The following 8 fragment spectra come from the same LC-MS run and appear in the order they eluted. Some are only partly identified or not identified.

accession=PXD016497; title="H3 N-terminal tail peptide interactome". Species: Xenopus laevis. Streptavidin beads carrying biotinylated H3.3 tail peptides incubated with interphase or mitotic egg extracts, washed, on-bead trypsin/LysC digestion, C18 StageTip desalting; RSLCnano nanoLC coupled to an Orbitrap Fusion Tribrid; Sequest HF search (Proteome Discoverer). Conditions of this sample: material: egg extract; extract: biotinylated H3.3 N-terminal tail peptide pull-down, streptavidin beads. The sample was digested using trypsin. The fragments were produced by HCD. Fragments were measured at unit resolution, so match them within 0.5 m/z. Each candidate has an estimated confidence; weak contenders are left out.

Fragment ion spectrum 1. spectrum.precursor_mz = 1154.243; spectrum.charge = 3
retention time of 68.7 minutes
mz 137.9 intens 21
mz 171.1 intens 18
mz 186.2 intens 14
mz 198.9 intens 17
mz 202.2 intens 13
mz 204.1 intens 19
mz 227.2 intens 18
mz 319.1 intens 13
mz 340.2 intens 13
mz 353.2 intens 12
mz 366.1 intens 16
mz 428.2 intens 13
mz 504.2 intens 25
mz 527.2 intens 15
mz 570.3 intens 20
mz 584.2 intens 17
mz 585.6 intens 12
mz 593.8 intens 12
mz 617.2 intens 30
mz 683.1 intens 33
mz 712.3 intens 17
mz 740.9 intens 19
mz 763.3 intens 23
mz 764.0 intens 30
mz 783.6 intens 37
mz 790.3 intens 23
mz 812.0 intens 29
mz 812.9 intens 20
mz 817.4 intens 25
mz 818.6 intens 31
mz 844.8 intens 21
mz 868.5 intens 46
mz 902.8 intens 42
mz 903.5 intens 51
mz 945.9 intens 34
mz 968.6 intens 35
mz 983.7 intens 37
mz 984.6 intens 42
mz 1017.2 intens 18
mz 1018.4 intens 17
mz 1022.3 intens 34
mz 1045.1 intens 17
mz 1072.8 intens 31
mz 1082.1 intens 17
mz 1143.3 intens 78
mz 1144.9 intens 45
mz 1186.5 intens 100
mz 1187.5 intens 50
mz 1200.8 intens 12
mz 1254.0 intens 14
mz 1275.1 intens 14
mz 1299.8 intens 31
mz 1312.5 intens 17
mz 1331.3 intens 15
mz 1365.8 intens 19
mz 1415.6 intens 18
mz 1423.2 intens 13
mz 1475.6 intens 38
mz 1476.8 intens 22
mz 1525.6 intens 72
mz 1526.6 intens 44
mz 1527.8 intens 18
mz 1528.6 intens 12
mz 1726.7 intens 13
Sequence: AVLGNKEHQSEN(+0.98)GQEISLPELPSGQTVIGQDGK
Confidence: moderate, 70%
Lower-ranked matches: AVLGNKEHQ(+0.98)SENGQEISLPELPSGQTVIGQDGK, very weak, 10%; AVLGN(+0.98)KEHQSENGQEISLPELPSGQTVIGQDGK, very weak, 10%; AVLGNKEHQSENGQ(+0.98)EISLPELPSGQTVIGQDGK, very weak, 5%
Peak annotations (best match): 171.1 b2, 186.2 y2-H2O, 204.1 y2, 319.1 y3, 504.2 y5, 593.8 y12++, 617.2 y6, 683.1 b13++, 712.3 b7, 763.3 y15++, 812.0 b15++, 817.4 y8, 868.5 b16++, 902.8 b17-H2O++, 968.6 b18++, 984.6 y19++, 1017.2 b19++, 1072.8 b20-H2O++, 1186.5 y12, 1187.5 y12 13C, 1299.8 y13, 1423.2 b27++, 1475.6 b14-H2O, 1476.8 b14-H2O 13C, 1525.6 y15, 1526.6 y15 13C

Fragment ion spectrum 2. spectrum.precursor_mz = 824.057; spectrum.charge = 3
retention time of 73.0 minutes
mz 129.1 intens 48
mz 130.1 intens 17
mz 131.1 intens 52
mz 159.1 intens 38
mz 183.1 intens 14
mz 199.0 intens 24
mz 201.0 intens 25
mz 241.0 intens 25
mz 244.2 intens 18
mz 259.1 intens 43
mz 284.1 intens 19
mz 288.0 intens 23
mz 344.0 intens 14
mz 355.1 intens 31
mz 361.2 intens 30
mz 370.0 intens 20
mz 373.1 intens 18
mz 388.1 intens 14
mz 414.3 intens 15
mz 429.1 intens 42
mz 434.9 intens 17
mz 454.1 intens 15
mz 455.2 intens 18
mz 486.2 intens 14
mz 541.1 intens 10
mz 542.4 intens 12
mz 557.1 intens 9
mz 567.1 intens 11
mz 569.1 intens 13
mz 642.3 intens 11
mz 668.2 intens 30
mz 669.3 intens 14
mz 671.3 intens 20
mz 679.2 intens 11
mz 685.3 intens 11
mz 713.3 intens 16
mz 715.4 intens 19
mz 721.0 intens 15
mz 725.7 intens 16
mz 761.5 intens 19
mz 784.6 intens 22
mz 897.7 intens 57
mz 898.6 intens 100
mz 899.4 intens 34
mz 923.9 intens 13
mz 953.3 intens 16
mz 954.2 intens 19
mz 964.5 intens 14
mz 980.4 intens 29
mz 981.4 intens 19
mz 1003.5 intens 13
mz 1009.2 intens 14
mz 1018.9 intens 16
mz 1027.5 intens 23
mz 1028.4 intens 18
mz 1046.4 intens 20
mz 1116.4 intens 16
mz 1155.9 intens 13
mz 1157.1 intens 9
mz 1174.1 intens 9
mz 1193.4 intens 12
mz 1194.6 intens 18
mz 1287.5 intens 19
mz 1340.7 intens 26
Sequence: SAEEEEPTQQFFFDLNKPQGK picked at isotope +1
Confidence: very strong, 98%
Lower-ranked matches: none in contention
Peak annotations: 129.1 y1-H2O, 131.1 a2, 159.1 b2, 288.0 b3, 429.1 y4, 557.1 y5, 642.3 y16+++, 671.3 y6 or y11++, 897.7 y15++, 899.4 y8, 1027.5 y17++, 1046.4 y9, 1155.9 y19++, 1193.4 y10, 1340.7 y11

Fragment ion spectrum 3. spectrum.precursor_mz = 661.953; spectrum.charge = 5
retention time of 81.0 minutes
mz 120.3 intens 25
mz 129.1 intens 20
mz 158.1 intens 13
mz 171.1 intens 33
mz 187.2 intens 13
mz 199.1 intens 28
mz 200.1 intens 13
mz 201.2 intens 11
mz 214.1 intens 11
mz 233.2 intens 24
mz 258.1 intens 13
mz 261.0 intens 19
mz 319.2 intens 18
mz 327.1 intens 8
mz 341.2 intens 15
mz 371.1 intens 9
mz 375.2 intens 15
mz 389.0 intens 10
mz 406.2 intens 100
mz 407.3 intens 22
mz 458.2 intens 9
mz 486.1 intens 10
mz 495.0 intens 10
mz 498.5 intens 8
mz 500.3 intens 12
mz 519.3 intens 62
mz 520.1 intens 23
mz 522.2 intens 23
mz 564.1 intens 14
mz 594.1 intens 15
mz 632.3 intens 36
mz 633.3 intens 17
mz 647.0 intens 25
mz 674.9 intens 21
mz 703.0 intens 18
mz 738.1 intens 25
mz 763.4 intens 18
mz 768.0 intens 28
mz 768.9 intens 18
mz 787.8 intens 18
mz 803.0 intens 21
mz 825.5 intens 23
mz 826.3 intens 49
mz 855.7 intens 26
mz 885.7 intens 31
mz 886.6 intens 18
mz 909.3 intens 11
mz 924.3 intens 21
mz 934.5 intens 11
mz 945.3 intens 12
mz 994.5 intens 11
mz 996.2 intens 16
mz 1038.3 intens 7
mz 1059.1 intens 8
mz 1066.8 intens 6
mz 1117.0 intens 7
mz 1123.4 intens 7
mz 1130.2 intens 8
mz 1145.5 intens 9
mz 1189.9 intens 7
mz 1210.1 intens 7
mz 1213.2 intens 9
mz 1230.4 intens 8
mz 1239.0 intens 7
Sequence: VVGIEHINHLVHDAIQNVKQDDPTLLSSGR picked at isotope +1
Confidence: moderate, 80%
Lower-ranked matches: VVGIEHINHLVHDAIQNVKQ(+0.98)DDPTLLSSGR, very weak, 10%; VVGIEHINHLVHDAIQN(+0.98)VKQDDPTLLSSGR, very weak, 5%
Peak annotations (best match): 158.1 y1-NH3, 171.1 a2, 199.1 b2, 214.1 y2-H2O, 319.2 y3, 375.2 b7++, 406.2 y4, 407.3 y4 13C, 500.3 b9++, 519.3 y5, 520.1 y5 13C, 632.3 y6, 633.3 y6 13C, 674.9 b12++, 768.0 b14++, 885.7 y16++, 1059.1 b19++, 1123.4 b20++, 1213.2 y22-H2O++

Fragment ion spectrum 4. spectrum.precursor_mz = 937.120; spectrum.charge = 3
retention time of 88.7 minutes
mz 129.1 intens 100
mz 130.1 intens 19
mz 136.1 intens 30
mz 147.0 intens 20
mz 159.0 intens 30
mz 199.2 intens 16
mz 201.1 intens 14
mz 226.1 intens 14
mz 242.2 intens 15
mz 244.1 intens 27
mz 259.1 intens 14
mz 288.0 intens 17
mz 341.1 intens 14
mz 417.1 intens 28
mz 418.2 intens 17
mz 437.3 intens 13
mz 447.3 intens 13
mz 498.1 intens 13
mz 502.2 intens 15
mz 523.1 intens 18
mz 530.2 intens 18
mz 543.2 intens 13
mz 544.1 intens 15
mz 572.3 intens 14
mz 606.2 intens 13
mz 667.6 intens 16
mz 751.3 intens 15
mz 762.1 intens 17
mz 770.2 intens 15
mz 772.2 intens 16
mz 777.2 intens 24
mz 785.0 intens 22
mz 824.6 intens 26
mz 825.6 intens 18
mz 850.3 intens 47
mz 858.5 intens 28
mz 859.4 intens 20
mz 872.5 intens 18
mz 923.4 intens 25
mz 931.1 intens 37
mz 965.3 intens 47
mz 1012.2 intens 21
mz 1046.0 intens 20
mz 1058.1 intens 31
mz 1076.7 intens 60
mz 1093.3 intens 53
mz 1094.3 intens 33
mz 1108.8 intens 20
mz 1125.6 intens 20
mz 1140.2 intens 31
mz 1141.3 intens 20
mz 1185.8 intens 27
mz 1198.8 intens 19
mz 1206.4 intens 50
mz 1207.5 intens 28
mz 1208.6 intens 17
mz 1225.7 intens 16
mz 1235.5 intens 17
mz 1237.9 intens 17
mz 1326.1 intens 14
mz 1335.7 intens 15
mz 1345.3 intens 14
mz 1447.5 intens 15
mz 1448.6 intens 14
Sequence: SAEELKEMQDSILKLQDTMAENER picked at isotope +1
Confidence: very strong, 98%
Lower-ranked matches: none in contention
Peak annotations: 159.0 b2, 288.0 b3, 417.1 b4, 530.2 b5, 770.2 b7-NH3, 824.6 y14++, 850.3 y7, 858.5 b15++, 931.1 parent-H2O+++, 965.3 y8, 1093.3 y9, 1094.3 y9 13C, 1140.2 y19++, 1206.4 y10, 1207.5 y10 13C, 1326.1 y22++

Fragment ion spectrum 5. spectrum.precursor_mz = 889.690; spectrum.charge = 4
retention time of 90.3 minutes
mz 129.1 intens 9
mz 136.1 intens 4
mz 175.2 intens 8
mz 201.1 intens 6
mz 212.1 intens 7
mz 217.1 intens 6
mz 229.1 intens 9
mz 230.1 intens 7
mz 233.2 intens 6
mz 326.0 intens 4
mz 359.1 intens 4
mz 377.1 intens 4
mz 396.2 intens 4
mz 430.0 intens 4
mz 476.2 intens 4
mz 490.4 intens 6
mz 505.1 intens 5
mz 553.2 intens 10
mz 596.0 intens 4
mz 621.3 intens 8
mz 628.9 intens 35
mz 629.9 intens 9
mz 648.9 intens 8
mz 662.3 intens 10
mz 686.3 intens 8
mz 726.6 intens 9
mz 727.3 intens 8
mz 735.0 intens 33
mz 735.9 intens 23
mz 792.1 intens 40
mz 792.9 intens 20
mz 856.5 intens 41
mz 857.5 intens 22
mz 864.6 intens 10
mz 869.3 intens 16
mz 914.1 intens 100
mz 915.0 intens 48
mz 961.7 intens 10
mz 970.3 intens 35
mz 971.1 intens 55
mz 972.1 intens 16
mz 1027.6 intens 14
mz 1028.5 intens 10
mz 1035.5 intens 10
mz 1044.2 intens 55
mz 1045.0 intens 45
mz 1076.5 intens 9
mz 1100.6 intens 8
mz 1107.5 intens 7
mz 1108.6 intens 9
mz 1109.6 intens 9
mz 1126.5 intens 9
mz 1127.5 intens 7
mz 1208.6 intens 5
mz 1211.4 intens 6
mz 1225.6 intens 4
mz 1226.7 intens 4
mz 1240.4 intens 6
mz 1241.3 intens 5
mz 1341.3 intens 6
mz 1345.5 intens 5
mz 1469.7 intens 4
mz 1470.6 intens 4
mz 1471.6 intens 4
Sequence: NNNQFLHGTVDTQFIDENPDLFNLRPVQNR
Confidence: strong, 90%
Lower-ranked matches: none in contention
Peak annotations: 175.2 y1, 201.1 a2, 212.1 b2-NH3, 229.1 b2, 326.0 b3-NH3, 621.3 b11++, 628.9 y10++, 686.3 y11++, 735.0 y12++, 792.1 y13++, 856.5 y14++ or b15-H2O++, 864.6 y7-H2O, 914.1 y15++, 961.7 y16-H2O++, 970.3 y16++, 1044.2 y17++, 1107.5 b10-H2O, 1108.6 b10-NH3 or y18++, 1126.5 y9-NH3, 1127.5 y9-NH3 13C, 1240.4 b11

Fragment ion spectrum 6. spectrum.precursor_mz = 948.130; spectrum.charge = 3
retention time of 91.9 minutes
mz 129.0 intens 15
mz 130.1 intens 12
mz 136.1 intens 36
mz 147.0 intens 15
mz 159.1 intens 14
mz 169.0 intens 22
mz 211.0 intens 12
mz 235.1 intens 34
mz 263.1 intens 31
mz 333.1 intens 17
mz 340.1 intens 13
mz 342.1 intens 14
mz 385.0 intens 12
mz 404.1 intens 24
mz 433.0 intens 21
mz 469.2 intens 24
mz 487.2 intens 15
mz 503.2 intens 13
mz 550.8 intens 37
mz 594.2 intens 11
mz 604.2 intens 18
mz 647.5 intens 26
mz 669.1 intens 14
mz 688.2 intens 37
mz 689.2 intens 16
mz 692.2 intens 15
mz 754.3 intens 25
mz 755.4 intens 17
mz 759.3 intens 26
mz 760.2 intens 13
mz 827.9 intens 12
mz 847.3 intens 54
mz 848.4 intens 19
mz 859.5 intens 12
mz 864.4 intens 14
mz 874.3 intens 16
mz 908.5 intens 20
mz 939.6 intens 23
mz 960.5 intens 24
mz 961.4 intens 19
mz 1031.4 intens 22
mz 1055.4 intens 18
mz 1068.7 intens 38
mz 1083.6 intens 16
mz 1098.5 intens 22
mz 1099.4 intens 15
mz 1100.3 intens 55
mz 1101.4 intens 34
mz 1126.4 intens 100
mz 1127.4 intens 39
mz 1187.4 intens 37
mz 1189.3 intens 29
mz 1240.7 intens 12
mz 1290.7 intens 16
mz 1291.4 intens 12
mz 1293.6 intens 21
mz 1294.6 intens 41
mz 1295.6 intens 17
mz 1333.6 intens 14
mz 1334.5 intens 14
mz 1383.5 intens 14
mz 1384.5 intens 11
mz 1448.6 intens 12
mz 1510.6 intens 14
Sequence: SLGTGAPIIESPYGDPVSPEDAPESISR picked at isotope +1
Confidence: strong, 90%
Lower-ranked matches: none in contention
Peak annotations: 136.1 immonium Y, 487.2 b6, 550.8 y10++, 594.2 y11++, 688.2 y6, 689.2 y6 13C, 692.2 y13++, 759.3 y7, 760.2 y7 13C, 827.9 b17++, 874.3 y8, 908.5 y17++, 1068.7 b22-H2O++, 1100.3 y10, 1101.4 y10 13C, 1126.4 b23++, 1187.4 y11, 1290.7 b26++, 1334.5 b27++, 1383.5 y13, 1384.5 y13 13C

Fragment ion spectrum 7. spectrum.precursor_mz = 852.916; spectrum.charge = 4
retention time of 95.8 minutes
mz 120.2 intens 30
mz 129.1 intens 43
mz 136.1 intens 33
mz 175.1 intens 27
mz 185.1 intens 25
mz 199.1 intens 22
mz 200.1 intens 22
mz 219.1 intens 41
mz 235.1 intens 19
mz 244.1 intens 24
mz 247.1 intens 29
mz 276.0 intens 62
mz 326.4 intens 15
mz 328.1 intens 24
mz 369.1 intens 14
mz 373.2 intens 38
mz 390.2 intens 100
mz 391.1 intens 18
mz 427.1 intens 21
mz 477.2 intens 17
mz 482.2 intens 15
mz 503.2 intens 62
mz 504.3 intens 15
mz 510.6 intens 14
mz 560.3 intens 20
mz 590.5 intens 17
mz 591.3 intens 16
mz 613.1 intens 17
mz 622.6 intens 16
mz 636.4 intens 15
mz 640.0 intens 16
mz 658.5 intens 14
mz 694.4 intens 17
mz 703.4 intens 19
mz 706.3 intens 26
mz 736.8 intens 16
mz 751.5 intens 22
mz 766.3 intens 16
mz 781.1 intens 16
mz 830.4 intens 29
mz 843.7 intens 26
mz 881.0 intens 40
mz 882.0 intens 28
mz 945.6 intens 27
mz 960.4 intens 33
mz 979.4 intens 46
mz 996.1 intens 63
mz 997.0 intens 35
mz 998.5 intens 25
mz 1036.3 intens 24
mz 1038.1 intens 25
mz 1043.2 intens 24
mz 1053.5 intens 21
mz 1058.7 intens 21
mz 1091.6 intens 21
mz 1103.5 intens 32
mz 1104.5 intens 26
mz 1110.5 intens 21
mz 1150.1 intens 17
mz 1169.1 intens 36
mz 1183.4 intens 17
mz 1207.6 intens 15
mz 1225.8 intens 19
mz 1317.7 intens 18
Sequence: AQQVWYAIIESQTETGTPYMLYKDACNRK picked at isotope +1
Confidence: very strong, 99%
Lower-ranked matches: none in contention
Peak annotations: 129.1 y1-H2O, 136.1 immonium Y, 328.1 b3, 427.1 b4, 503.2 y4-NH3, 504.3 y4-NH3 13C, 706.3 y6, 751.5 y12++, 830.4 y14++ or b7-NH3, 881.0 y15++, 945.6 y16++, 960.4 b8, 996.1 y17++, 1103.5 y19++, 1110.5 y9

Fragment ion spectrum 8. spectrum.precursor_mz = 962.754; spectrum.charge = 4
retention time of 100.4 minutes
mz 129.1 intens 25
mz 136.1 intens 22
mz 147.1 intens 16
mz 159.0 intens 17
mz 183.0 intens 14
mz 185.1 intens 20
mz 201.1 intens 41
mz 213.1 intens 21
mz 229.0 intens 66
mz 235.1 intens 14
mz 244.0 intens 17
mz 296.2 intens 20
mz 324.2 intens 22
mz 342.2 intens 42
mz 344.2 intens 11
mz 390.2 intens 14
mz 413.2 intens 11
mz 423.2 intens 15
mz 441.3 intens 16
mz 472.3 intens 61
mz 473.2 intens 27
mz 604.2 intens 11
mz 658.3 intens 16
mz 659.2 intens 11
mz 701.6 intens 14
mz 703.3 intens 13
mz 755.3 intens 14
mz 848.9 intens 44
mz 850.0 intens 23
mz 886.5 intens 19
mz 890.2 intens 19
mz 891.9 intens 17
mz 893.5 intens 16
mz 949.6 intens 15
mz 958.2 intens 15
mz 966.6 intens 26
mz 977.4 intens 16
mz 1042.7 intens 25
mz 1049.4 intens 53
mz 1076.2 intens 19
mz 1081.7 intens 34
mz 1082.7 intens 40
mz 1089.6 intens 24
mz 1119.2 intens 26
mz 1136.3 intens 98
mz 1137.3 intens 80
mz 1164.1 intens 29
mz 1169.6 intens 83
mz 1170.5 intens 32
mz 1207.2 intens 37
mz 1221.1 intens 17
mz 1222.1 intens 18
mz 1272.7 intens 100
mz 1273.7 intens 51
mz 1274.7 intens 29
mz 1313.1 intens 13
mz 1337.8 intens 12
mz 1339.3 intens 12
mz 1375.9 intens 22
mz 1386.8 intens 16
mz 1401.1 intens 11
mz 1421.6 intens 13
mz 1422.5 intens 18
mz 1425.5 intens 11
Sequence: EVIVYVDDQNKPPLGEGLNRPAQVTLDEVWPIDK picked at isotope +1
Confidence: strong, 90%
Lower-ranked matches: none in contention
Peak annotations: 129.1 y1-H2O, 136.1 immonium Y, 147.1 y1, 159.0 immonium W, 201.1 a2, 229.0 b2, 244.0 y2-H2O, 324.2 b3-H2O, 342.2 b3, 413.2 a4, 423.2 b4-H2O, 441.3 b4, 472.3 y4, 604.2 b5, 658.3 y5, 703.3 b6, 848.9 y23+++, 886.5 y7, 958.2 parent-H2O++++, 1081.7 y19-H2O++ or y29+++, 1119.2 y20++ or b20++, 1136.3 y30+++, 1169.6 y31+++, 1207.2 y32+++, 1272.7 y23++